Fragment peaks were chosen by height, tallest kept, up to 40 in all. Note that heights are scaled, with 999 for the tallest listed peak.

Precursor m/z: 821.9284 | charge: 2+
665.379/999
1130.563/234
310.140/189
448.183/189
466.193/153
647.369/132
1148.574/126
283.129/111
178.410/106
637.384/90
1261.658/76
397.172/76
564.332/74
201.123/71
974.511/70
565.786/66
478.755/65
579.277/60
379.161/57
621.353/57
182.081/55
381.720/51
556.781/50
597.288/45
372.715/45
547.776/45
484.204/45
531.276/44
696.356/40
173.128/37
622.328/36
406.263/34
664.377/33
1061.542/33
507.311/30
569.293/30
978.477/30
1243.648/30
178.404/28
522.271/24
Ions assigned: 173.128 -> int(SL-CO), 182.081 -> y1, 201.123 -> int(SL), 283.129 -> y2, 310.140 -> int(PPD), 397.172 -> int(PPDS), 406.263 -> b1, 484.204 -> int(PPDSS), 507.311 -> b2, 564.332 -> b3, 597.288 -> int(PPDSSL), 637.384 -> a4, 647.369 -> b4-H2O, 665.379 -> b4, 974.511 -> b7, 978.477 -> y9, 1061.542 -> b8, 1130.563 -> b9-H2O, 1148.574 -> b9, 1243.648 -> b10-H2O, 1261.658 -> b10
Leading candidate: [TMTpro]-TTGTPPDSSLVTY, probability 99%
Modifications: a TMTpro tag on the N-terminus | Molecular formula: C66[13C]7H116N14[15N]2O26 | Bond coverage: 10 of 12 | Protein match: Dynactin subunit 2 (DCTN2, Q13561) | Protein positions: 195-207 | Taxon: Homo sapiens

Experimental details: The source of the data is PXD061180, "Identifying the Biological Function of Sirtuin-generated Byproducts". The sample is from Homo sapiens. Proteins were cut into peptides with trypsin. Mass spectrometer Orbitrap Fusion Lumos, fragmentation HCD.